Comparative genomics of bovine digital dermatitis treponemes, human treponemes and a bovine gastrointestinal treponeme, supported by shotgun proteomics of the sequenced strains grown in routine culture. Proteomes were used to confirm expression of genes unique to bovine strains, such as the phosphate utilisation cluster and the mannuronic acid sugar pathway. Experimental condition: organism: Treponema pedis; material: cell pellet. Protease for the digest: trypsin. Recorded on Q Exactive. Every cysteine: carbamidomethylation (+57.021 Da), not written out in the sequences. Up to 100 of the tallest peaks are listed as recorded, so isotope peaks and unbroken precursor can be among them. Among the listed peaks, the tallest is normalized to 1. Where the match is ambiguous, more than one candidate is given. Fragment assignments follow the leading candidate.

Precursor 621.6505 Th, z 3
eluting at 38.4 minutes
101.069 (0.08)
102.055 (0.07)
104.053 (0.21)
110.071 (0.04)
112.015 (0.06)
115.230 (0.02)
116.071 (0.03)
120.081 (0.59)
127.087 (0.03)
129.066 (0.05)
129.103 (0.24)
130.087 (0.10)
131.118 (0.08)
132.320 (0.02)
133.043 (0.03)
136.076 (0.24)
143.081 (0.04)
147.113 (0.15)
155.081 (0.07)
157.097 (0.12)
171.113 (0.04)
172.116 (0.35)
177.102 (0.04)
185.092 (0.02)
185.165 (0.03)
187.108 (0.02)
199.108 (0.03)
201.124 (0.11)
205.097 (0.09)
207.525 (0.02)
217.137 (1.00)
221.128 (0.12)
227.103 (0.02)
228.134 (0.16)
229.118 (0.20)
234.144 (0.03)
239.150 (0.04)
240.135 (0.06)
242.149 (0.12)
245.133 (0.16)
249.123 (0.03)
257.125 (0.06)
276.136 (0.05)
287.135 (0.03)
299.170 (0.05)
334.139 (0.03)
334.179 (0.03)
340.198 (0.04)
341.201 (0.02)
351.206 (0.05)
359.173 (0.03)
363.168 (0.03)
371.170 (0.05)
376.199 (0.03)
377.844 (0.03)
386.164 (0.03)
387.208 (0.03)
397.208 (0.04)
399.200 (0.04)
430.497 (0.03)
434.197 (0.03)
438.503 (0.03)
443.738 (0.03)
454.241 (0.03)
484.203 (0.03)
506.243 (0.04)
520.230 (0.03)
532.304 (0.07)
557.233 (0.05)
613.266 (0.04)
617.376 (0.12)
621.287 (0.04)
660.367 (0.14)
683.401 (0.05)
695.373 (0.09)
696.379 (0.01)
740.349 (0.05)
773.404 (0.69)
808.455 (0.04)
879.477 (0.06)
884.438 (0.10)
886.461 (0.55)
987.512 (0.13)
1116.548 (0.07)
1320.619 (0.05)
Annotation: y1 +K = 147.113, y4 +EQK = 532.304, y6 +GA = 660.367, y8 +PE = 886.461, y8++ = 443.738, y9 +T = 987.512, y10 +E = 1116.548, y12 +GF = 1320.619, b2 +MI = 245.133, y1-H2O = 129.103, y1-NH3 = 130.087, b5-H2O = 454.241, a2 = 217.137, int VGA = 228.134, int GAAG = 257.125, int AGF = 276.136, int VGAA = 299.170, int GFE = 334.139, int GAEQ = 386.164, int PEGAE = 484.203, Imm-Q = 101.069, Imm-E = 102.055, Imm-M = 104.053, Imm-F = 120.081
Suggested sequence: MIVGAAGFETPEGAEQKK
Est. probability: 90%
Precursor error: +2.8 ppm; Observed mass: 1861.930 Da